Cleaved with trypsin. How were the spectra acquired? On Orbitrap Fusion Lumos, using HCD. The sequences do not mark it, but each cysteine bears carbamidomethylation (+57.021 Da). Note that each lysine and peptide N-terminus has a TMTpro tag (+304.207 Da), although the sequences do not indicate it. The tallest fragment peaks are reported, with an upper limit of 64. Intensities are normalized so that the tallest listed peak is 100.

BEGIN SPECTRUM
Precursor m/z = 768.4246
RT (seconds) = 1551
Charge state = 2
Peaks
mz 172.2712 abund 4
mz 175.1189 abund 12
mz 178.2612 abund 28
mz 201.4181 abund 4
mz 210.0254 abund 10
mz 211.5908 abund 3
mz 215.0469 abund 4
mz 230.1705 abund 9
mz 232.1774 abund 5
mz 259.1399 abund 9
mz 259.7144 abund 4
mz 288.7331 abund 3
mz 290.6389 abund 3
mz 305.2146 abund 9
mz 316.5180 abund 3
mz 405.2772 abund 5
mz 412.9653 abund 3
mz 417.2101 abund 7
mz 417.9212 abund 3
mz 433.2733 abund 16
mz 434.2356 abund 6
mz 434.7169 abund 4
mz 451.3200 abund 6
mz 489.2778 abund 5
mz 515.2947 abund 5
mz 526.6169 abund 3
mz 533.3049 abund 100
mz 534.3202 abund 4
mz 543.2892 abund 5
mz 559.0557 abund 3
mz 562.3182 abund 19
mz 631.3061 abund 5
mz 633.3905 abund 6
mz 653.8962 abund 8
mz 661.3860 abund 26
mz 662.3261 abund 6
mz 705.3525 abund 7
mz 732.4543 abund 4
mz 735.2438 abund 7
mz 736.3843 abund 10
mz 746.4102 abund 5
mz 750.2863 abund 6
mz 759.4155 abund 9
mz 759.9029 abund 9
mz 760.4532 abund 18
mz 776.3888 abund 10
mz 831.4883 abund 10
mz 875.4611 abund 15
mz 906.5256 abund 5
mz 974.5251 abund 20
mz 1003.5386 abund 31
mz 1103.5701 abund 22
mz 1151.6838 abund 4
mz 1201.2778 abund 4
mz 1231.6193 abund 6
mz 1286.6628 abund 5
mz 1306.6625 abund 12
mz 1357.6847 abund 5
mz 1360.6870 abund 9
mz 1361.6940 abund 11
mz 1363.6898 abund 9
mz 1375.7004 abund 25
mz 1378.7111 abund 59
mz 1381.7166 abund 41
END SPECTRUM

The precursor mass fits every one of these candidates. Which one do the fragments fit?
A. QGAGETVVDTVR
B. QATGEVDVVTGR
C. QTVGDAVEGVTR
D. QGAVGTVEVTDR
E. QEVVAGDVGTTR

Result: E, QEVVAGDVGTTR. In terms of matched b and y ions, the counts are 3 for A, 3 for B, 5 for C, 3 for D and 14 for E.

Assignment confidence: 0.99
Peak annotations: 175.1189 is y1, 259.1399 is y2-NH3, 305.2146 is whole tag, 405.2772 is a1, 417.2101 is y4-NH3, 433.2733 is b1, 434.2356 is y4, 515.2947 is y5-H2O, 533.3049 is y5, 534.3202 is a2, 562.3182 is b2, 631.3061 is y6-NH3, 633.3905 is a3, 661.3860 is b3, 705.3525 is y7, 732.4543 is a4, 759.4155 is prec-H2O^2, 759.9029 is prec-NH3^2, 760.4532 is b4, 776.3888 is y8, 831.4883 is b5, 875.4611 is y9, 974.5251 is y10, 1003.5386 is b7, 1103.5701 is y11